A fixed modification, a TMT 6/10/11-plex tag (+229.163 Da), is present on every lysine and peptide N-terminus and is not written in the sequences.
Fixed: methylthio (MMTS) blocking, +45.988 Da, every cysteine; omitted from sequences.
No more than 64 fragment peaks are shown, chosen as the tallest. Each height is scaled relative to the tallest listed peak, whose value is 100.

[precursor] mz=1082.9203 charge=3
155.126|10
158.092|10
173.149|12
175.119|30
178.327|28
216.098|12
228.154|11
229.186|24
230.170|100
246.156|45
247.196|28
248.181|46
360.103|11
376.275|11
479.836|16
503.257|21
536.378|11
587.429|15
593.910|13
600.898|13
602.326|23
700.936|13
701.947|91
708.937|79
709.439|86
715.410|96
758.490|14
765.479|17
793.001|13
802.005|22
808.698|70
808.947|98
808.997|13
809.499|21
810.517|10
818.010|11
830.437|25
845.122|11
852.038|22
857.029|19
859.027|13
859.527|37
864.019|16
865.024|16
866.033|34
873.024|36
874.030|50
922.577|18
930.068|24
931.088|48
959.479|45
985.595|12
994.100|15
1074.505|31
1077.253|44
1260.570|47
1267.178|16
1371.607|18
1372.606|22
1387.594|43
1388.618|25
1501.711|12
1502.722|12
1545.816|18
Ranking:
- KKLETDISQIQ[Ammonia-loss]GEM[Oxidation]EDIVQEAR, probability 70%
- something unlisted, probability 30%
Explained peaks:
155.126|10 (unassigned)
158.092|10 (y1-NH3)
173.149|12 (unassigned)
175.119|30 (y1)
178.327|28 (unassigned)
216.098|12 (unassigned)
228.154|11 (unassigned)
229.186|24 (unassigned)
230.170|100 (tag ion)
246.156|45 (y2)
247.196|28 (unassigned)
248.181|46 (unassigned)
360.103|11 (unassigned)
376.275|11 (unassigned)
479.836|16 (unassigned)
503.257|21 (y4)
536.378|11 (unassigned)
587.429|15 (b1)
593.910|13 (b4^2)
600.898|13 (unassigned)
602.326|23 (y5)
700.936|13 (unassigned)
701.947|91 (b6^2)
708.937|79 (unassigned)
709.439|86 (unassigned)
715.410|96 (y6)
758.490|14 (b7^2)
765.479|17 (unassigned)
793.001|13 (b8-H2O^2)
802.005|22 (b8^2)
808.698|70 (unassigned)
808.947|98 (unassigned)
808.997|13 (unassigned)
809.499|21 (unassigned)
810.517|10 (unassigned)
818.010|11 (unassigned)
830.437|25 (y7)
845.122|11 (unassigned)
852.038|22 (unassigned)
857.029|19 (b9-H2O^2)
859.027|13 (unassigned)
859.527|37 (unassigned)
864.019|16 (unassigned)
865.024|16 (unassigned)
866.033|34 (b9^2)
873.024|36 (unassigned)
874.030|50 (unassigned)
922.577|18 (b10^2)
930.068|24 (unassigned)
931.088|48 (unassigned)
959.479|45 (y8)
985.595|12 (unassigned)
994.100|15 (unassigned)
1074.505|31 (unassigned)
1077.253|44 (p-NH3^3)
1260.570|47 (unassigned)
1267.178|16 (unassigned)
1371.607|18 (unassigned)
1372.606|22 (unassigned)
1387.594|43 (unassigned)
1388.618|25 (unassigned)
1501.711|12 (unassigned)
1502.722|12 (unassigned)
1545.816|18 (unassigned)

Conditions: Origin (species): Mus musculus. Protein digestion was performed with trypsin. The peptides were measured on Orbitrap Fusion Lumos.